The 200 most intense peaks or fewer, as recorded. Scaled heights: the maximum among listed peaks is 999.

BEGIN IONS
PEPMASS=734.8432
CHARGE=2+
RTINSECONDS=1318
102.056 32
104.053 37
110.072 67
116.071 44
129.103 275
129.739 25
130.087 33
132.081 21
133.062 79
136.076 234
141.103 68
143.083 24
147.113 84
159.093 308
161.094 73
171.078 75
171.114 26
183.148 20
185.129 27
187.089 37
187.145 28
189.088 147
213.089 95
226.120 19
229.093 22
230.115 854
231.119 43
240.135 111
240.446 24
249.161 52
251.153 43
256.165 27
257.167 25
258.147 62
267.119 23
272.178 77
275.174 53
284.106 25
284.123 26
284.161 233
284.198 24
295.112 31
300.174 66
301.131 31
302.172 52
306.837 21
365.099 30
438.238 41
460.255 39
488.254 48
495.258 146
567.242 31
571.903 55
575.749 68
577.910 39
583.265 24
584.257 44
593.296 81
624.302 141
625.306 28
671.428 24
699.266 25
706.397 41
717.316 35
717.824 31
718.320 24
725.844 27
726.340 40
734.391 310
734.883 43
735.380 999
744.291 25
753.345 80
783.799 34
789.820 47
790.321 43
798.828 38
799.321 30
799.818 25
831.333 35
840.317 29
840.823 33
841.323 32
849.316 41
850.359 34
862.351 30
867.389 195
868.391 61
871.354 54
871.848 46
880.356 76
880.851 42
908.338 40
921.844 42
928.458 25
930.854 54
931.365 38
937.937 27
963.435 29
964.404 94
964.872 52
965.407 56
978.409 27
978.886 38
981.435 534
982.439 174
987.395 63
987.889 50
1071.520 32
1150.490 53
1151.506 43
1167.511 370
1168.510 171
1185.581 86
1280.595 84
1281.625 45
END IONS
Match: STLWNNEEGYQK (very high, 99%)
Precursor mass error: +6.0 ppm
Backbone bonds with an ion: 10 of 11
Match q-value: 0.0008
From protein: Acetyl-CoA synthetase (SAMN02745219_02866, A0A1M6KFQ1)
Residues: 471-482
Precursor neutral mass: 1467.672 Da
Peptide ends: one end was not made by the enzyme
Fragment annotation: imm(E) at 102.056, y1-H2O at 129.103, y1-NH3 at 130.087, imm(Y) at 136.076, y1 at 147.113, imm(W) at 159.093, a2 at 161.094, b2-H2O at 171.078, b2 at 189.088, internal NN at 229.093, y2-NH3 at 258.147, internal LW-CO at 272.178, y2 at 275.174, b3-H2O at 284.161, internal LW at 300.174, internal WN at 301.131, b3 at 302.172, y3 at 438.238, a4 at 460.255, b4 at 488.254, y4 at 495.258, y9-NH3++ at 575.749, y9++ at 584.257, y5 at 624.302, y5 iso1 at 625.306, y6 at 753.345, y7-NH3 at 850.359, y7 at 867.389, y7 iso1 at 868.391, y8-NH3 at 964.404, y8-NH3 iso1 at 965.407, y8 at 981.435, y8 iso1 at 982.439, y9-NH3 at 1150.490, y9 at 1167.511, y9 iso1 at 1168.510, y10 at 1280.595

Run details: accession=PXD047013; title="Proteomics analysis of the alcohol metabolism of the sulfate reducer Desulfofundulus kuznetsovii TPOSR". Species of origin: Desulfofundulus sp. TPOSR. The sample: strain: TPOSR (DSM 110707); genome: GCF_011393055.1; material: cells; treatment: methanol (20 mM) as electron donor; time: mid-exponential phase. Proteins were subjected to digestion with trypsin. Instrument: Orbitrap Exploris 480; fragmentation: HCD.